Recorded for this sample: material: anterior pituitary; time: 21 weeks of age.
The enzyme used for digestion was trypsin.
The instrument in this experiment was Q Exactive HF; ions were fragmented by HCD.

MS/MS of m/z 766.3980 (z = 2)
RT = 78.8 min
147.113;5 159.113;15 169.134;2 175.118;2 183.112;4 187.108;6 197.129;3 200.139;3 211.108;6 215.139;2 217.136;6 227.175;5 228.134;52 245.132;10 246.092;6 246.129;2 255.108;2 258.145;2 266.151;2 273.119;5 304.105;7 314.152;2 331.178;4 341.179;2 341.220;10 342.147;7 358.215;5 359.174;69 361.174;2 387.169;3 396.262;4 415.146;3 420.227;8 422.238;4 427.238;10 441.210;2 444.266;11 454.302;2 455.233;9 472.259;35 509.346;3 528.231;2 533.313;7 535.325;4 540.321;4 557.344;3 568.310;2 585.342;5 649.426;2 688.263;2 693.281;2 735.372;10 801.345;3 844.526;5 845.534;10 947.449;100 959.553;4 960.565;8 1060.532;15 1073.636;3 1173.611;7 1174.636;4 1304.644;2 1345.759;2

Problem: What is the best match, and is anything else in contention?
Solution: LNMLIPDSDLC[Carbamidomethyl]LK
Estimated confidence: high, 99%

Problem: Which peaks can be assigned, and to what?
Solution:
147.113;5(y1) 159.113;15(unknown) 169.134;2(unknown) 175.118;2(unknown) 183.112;4(unknown) 187.108;6(unknown) 197.129;3(unknown) 200.139;3(a2) 211.108;6(b2-NH3) 215.139;2(unknown) 217.136;6(int. ML-CO) 227.175;5(int. LI) 228.134;52(b2) 245.132;10(int. ML) 246.092;6(int. NM) 246.129;2(unknown) 255.108;2(unknown) 258.145;2(unknown) 266.151;2(unknown) 273.119;5(unknown) 304.105;7(unknown) 314.152;2(unknown) 331.178;4(a3) 341.179;2(unknown) 341.220;10(unknown) 342.147;7(b3-NH3) 358.215;5(int. MLI) 359.174;69(b3) 361.174;2(unknown) 387.169;3(unknown) 396.262;4(unknown) 415.146;3(int. PDSD) 420.227;8(y3) 422.238;4(unknown) 427.238;10(unknown) 441.210;2(unknown) 444.266;11(a4) 454.302;2(unknown) 455.233;9(b4-NH3) 472.259;35(b4) 509.346;3(unknown) 528.231;2(int. PDSDL) 533.313;7(y4) 535.325;4(unknown) 540.321;4(unknown) 557.344;3(a5) 568.310;2(b5-NH3) 585.342;5(b5) 649.426;2(unknown) 688.263;2(int. PDSDLC[Carbamidomethyl]) 693.281;2(unknown) 735.372;10(y6) 801.345;3(unknown) 844.526;5(unknown) 845.534;10(unknown) 947.449;100(y8) 959.553;4(unknown) 960.565;8(unknown) 1060.532;15(y9) 1073.636;3(unknown) 1173.611;7(y10) 1174.636;4(unknown) 1304.644;2(unknown) 1345.759;2(unknown)
Another precursor seems to contribute: SVGNTIDPVILFQK, charge 2, m/z 765.93; its peaks: 187.108 b2, 422.238 y3, 535.325 y4, 844.526 y7, 959.553 y8